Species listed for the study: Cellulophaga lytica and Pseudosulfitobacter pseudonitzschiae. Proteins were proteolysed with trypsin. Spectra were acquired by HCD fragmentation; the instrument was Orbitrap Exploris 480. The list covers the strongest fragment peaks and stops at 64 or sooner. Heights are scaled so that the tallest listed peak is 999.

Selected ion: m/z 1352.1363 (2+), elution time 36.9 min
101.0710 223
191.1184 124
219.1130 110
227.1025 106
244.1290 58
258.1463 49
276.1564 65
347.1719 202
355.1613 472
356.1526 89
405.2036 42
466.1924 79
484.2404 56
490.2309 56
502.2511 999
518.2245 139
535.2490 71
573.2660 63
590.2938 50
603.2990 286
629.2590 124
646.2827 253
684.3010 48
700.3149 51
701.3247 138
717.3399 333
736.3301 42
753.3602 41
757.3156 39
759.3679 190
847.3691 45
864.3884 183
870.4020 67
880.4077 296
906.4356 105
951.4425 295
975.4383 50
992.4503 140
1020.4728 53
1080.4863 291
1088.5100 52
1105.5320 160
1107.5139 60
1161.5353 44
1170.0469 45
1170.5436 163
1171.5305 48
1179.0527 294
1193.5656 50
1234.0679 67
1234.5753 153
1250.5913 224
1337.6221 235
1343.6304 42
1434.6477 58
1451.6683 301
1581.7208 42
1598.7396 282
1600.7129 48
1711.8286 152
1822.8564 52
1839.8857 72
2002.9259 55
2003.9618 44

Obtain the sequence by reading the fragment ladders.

The neutral mass of the precursor (m/z 1352.1363, 2+) is 2702.258 Da.

The y ladder begins at 19.018 (water plus a proton) and is read from the C-terminus:
y2 276.1564: +257.1386 = a gap consistent with E + K, or R + T
y3 405.2036: +129.0472 = E
y4 502.2511: +97.0475 = P
y5 603.2990: +101.0479 = T
y6 717.3399: +114.0409 = N
y7 880.4077: +163.0678 = Y
y8 951.4425: +71.0348 = A
y9 1080.4863: +129.0438 = E
y10 1193.5656: +113.0793 = L/I
y11 1250.5913: +57.0257 = G
y12 1337.6221: +87.0308 = S
y13 1451.6683: +114.0462 = N
y14 1598.7396: +147.0713 = F
y15 1711.8286: +113.0890 = L/I
y16 1839.8857: +128.0571 = Q
Step from the final y ion to the whole peptide (MH+): 863.38 = a gap, not read here

b series, reading in from the N-terminus, initial value a proton (1.007):
b2 219.1130: +218.1057 = a gap consistent with A + F
b3 347.1719: +128.0589 = Q
b5 573.2660: +226.0941 = a gap consistent with E + P
b6 701.3247: +128.0587 = Q
b7 864.3884: +163.0637 = Y
b8 992.4503: +128.0619 = Q
b9 1105.5320: +113.0817 = L/I

Together the steps give [gap 218.1057]Q[gap 226.0941]QYQLFNSGLEAYNTPE[gap 257.1386], with each open stretch written as its mass. L = Leu or Ile.

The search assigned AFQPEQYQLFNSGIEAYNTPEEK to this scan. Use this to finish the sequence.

The gap of 218.1057 is AF, calculated 218.106.
The gap of 226.0941 is PE, calculated 226.095.
The gap of 257.1386 is EK, calculated 257.138.
Whole peptide: calculated 2702.250 Da, measured 2702.258.

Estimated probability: 0.99
Interpreted peaks: Q immonium at 101.0710, a2 at 191.1184, b2 at 219.1130, internal PE at 227.1025, y2-H2O at 258.1463, y2 at 276.1564, b3 at 347.1719, internal QPE at 355.1613, y3 at 405.2036, y4-H2O at 484.2404, y4 at 502.2511, internal PEQY at 518.2245, b5 at 573.2660, y5 at 603.2990, internal PEQYQ at 646.2827, b6-NH3 at 684.3010, y6-NH3 at 700.3149, b6 at 701.3247, y6 at 717.3399, internal PEQYQL at 759.3679, b7-NH3 at 847.3691, b7 at 864.3884, y7 at 880.4077, y8 at 951.4425, b8 at 992.4503, y9 at 1080.4863, b9-NH3 at 1088.5100, b9 at 1105.5320, y20-H2O^2 at 1170.0469, y20-NH3^2 at 1170.5436, y20^2 at 1179.0527, y10 at 1193.5656, y21-H2O^2 at 1234.0679, y21-H2O^2 isotope at 1234.5753, y11 at 1250.5913, y12 at 1337.6221, p-NH3^2 at 1343.6304, y13-NH3 at 1434.6477, y13 at 1451.6683, y14-NH3 at 1581.7208, y14 at 1598.7396, y15 at 1711.8286, y16-NH3 at 1822.8564, y16 at 1839.8857, y17 at 2002.9259